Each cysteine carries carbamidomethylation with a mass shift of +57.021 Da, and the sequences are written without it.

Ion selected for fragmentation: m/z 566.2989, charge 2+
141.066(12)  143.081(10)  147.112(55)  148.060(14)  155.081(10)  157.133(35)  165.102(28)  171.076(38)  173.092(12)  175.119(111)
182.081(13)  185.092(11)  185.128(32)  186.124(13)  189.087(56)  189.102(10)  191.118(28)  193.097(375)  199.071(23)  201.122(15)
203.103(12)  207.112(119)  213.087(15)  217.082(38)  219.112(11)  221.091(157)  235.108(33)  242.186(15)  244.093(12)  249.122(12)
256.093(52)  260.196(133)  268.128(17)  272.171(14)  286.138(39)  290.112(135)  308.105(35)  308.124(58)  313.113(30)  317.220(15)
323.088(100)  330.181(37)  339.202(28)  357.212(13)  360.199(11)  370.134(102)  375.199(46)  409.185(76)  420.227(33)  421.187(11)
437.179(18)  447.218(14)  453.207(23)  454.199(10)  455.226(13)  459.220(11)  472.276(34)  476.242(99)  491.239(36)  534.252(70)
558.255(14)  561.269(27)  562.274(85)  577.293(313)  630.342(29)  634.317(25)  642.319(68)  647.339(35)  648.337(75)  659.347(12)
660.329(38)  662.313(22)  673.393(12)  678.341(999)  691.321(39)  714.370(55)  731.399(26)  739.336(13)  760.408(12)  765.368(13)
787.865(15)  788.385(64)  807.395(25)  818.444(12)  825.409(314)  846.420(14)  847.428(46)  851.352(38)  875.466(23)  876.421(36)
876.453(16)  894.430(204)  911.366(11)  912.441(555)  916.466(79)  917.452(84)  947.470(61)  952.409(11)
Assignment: LATN[Deamidated]TSAPDLK
Reliability: 0.75
Alternative assignments: none close
Measured neutral mass: 1130.583 Da
Ions assigned: 147.112 (y1+); 157.133 (a2+); 185.128 (b2+); 242.186 (y2-H2O+); 260.196 (y2+); 357.212 (y3-H2O+); 472.276 (y4+); 630.342 (y6+); 642.319 (b7-H2O+); 660.329 (b7+); 714.370 (y7-NH3+); 731.399 (y7+); 846.420 (y8+); 947.470 (y9+)

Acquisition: Species sampled: Homo sapiens. Observational proteomic study comparing podocyte proteins in laser-microdissected glomeruli from kidney biopsies of adults with minimal change disease and primary focal segmental glomerulosclerosis against membranous nephropathy (proteinuric control) and time-zero kidney transplant biopsies (nonproteinuric control). Each case was processed and analysed separately by label-free LC-MS/MS. The sample: material: kidney glomeruli (laser-microdissected, FFPE biopsy); clinical group: control (time zero kidney transplant). Cleaved with trypsin. The instrument used was Q Exactive.